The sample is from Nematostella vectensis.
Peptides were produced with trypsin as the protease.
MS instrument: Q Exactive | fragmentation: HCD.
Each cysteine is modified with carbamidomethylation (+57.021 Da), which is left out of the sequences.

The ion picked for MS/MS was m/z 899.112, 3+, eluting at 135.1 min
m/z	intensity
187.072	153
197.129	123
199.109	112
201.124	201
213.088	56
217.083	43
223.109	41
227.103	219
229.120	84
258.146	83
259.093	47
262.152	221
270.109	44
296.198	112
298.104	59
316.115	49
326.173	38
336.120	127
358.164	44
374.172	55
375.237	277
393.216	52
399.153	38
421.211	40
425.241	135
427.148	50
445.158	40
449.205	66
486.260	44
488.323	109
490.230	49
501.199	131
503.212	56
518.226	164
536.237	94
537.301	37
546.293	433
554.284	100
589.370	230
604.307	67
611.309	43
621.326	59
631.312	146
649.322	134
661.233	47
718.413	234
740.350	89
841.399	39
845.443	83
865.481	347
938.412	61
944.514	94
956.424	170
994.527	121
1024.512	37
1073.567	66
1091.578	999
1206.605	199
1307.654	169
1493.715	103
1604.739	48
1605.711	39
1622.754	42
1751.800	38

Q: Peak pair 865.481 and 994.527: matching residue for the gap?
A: A residue mass of 129.043, that of glutamate (E), matches the observed gap of 129.046.

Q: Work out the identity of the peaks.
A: 262.152 is y2 +SR, 375.237 is y3 +L, 488.323 is y4 +I, 589.370 is y5 +T, 718.413 is y6 +E, 865.481 is y7 +F, 994.527 is y8 +E, 1091.578 is y9 +P, 546.293 is y9++, 1206.605 is y10 +D, 1307.654 is y11 +T, 1493.715 is y13 +GE, 1622.754 is y14 +E, 1751.800 is y15 +E, 201.124 is b2 +SL, 258.146 is b3 +G, 421.211 is b4 +Y, 536.237 is b5 +D, 649.322 is b6 +L, 845.443 is b8 +PV, 944.514 is b9 +V, 1604.739 is b15, 518.226 is b5-H2O, 631.312 is b6-H2O, 393.216 is a4, 621.326 is a6, 187.072 is internal EG, 197.129 is internal PV, 199.109 is internal PE-CO, 213.088 is internal DP, 217.083 is internal TD, 227.103 is internal PE, 229.120 is internal DL, 259.093 is internal EE, 296.198 is internal PVV, 298.104 is internal EEG-H2O, 316.115 is internal EEG, 326.173 is internal DLP, 336.120 is internal GYD, 358.164 is internal VEE, 374.172 is internal PEF, 425.241 is internal DLPV, 445.158 is internal EEGE, 449.205 is internal LGYD, 503.212 is internal PEFE, 554.284 is internal PVVEE, 611.309 is internal PVVEEG

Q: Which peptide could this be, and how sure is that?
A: SLGYDLPVVEEGETDPEFETILSR
Match probability: 0.99
Other possibilities: none

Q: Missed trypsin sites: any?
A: Zero.

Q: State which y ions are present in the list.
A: y2, y3, y4, y5, y6, y7, y8, y9, y10, y11, y13, y14 and y15.